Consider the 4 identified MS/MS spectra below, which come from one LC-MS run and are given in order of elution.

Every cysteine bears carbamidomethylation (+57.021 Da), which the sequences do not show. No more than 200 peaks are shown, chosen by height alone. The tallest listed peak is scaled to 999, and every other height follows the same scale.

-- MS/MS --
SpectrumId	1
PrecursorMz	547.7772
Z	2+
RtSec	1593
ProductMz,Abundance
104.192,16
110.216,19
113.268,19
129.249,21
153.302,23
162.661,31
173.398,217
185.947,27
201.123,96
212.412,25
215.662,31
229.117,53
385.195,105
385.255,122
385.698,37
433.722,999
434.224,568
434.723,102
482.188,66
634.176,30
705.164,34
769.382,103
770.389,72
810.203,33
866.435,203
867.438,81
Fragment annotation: 385.255 (y3 +PLR) | 769.382 (y7) | 385.195 (y7^2) | 866.435 (y8 +P) | 433.722 (y8^2) | 229.117 (b2 +VE) | 201.123 (a2) | 482.188 (int(PPDGD)) | 385.698 (y7^2 isotope) | 434.224 (y8^2 isotope) | 434.723 (y8^2 2nd isotope) | 770.389 (y7 isotope) | 867.438 (y8 isotope)
Call: VEPPDGDPLR, probability 0.90

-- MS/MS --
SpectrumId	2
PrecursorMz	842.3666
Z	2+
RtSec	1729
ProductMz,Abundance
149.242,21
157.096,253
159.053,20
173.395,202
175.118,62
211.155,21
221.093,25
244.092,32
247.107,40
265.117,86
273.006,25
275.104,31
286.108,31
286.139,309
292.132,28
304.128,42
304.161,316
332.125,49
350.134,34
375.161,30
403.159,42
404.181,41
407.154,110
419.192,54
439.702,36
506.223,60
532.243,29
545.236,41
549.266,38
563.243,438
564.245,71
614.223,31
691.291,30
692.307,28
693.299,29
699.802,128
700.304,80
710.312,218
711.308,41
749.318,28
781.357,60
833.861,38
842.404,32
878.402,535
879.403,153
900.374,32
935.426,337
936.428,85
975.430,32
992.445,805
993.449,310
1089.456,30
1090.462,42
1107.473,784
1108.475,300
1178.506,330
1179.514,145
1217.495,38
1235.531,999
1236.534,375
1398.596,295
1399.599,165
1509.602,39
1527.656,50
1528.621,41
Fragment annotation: 175.118 (y1 +R) | 304.161 (y2 +E) | 419.192 (y3 +D) | 563.243 (y5 +GS) | 710.312 (y6 +F) | 781.357 (y7 +A) | 878.402 (y8 +P) | 439.702 (y8^2) | 935.426 (y9 +G) | 992.445 (y10 +G) | 1107.473 (y11 +D) | 1235.531 (y13 +GA) | 1398.596 (y14 +Y) | 699.802 (y14^2) | 1527.656 (y15 +E) | 157.096 (b2 +GV) | 286.139 (b3 +E) | 506.223 (b5 +YG) | 749.318 (b8 +ADG) | 1178.506 (b13) | 1509.602 (b16 +SDE) | 545.236 (y5-H2O) | 692.307 (y6-H2O) | 975.430 (y10-NH3) | 1089.456 (y11-H2O) | 1090.462 (y11-NH3) | 691.291 (y14-NH3^2) | 833.861 (p-NH3^2) | 221.093 (int(YG)) | 244.092 (int(GAD)) | 292.132 (int(YGA)) | 332.125 (int(EYG-H2O)) | 350.134 (int(EYG)) | 407.154 (int(YGAD)) | 564.245 (y5 isotope) | 700.304 (y14^2 isotope) | 711.308 (y6 isotope) | 879.403 (y8 isotope) | 936.428 (y9 isotope) | 993.449 (y10 isotope) | 1108.475 (y11 isotope) | 1179.514 (b13 isotope) | 1236.534 (y13 isotope) | 1399.599 (y14 isotope)
Call: GVEYGADGGPAFGSDER, probability 0.99

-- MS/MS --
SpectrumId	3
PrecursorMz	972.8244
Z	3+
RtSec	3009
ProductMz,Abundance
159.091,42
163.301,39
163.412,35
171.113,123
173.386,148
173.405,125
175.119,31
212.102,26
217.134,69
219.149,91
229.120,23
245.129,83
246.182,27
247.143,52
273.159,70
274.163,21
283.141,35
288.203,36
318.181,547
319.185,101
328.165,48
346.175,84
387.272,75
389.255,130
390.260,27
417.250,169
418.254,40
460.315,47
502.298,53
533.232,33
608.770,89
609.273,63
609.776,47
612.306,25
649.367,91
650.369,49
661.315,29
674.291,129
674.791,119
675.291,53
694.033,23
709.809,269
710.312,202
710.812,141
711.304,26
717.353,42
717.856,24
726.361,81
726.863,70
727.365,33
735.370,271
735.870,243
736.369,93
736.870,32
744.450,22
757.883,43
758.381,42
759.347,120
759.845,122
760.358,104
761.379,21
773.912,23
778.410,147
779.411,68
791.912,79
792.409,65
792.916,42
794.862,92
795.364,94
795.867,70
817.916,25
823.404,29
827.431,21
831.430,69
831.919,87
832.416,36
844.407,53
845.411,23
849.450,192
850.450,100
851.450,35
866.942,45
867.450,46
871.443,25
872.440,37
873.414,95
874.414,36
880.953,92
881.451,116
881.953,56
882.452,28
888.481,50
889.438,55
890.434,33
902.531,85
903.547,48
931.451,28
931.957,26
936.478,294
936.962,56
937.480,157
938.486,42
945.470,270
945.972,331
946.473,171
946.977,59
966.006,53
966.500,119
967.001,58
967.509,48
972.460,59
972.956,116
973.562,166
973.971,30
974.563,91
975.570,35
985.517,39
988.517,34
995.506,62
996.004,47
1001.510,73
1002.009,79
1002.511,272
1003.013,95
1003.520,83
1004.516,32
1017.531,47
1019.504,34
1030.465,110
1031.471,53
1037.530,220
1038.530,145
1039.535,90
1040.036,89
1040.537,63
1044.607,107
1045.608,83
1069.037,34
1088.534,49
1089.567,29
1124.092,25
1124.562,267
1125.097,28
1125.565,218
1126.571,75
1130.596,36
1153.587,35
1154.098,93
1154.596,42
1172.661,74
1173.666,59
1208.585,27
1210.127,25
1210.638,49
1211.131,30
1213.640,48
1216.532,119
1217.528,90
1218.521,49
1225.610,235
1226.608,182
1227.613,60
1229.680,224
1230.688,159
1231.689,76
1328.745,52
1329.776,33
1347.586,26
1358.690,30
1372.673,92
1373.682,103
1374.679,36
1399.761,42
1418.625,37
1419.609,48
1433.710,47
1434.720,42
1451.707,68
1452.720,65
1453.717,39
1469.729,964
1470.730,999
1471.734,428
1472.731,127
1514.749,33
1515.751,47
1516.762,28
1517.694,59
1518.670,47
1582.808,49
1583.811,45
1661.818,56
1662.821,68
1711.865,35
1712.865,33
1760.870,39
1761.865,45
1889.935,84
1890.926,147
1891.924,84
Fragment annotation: 246.182 (y2 +VK) | 460.315 (y4 +TI) | 744.450 (y7 +NAV) | 902.531 (y9 +AS) | 1044.607 (y11 +AA) | 1172.661 (y12 +Q) | 1229.680 (y13 +G) | 1328.745 (y14 +V) | 612.306 (b6) | 1030.465 (b10) | 1216.532 (b11 +W) | 1347.586 (b12 +M) | 1418.625 (b13 +A) | 1517.694 (b14 +V) | 1208.585 (y24-H2O^2) | 159.091 (imm(W)) | 1031.471 (b10 isotope) | 1045.608 (y11 isotope) | 1173.666 (y12 isotope) | 1217.528 (b11 isotope) | 1218.521 (b11 2nd isotope) | 1230.688 (y13 isotope) | 1231.689 (y13 2nd isotope)
Call: VPSQAEMTDAWMAVAVGQAAASNAVTIVK, probability 0.90

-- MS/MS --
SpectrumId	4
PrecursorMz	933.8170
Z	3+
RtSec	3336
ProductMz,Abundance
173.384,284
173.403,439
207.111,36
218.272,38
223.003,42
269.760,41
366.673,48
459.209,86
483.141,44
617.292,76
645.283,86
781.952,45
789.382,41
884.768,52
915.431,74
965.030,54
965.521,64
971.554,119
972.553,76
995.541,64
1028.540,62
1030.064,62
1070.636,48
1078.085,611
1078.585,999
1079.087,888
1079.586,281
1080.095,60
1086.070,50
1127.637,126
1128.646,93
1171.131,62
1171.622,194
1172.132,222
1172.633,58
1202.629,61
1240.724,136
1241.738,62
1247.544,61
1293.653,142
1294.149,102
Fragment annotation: 971.554 (y9) | 1070.636 (y10 +V) | 1127.637 (y11 +G) | 1240.724 (y12 +L) | 965.030 (y17^2) | 1078.085 (y19^2 +PE) | 1171.131 (y20^2 +W) | 459.209 (b4) | 645.283 (b5 +W) | 617.292 (a5) | 972.553 (y9 isotope) | 1078.585 (y19^2 isotope) | 1079.087 (y19^2 2nd isotope) | 1079.586 (y19^2 3rd isotope) | 1128.646 (y11 isotope) | 1241.738 (y12 isotope)
Call: LTDEWPEYQFHLLGVGEEILALAR, probability 0.90

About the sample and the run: Species: Ferrimicrobium acidiphilum DSM 19497. The sample: run type: fraction series; strain: DSM 19497; material: cells; fraction: basic reverse phase fraction 03. Digestion enzyme: trypsin. Instrument: Orbitrap Fusion (fragmentation by HCD).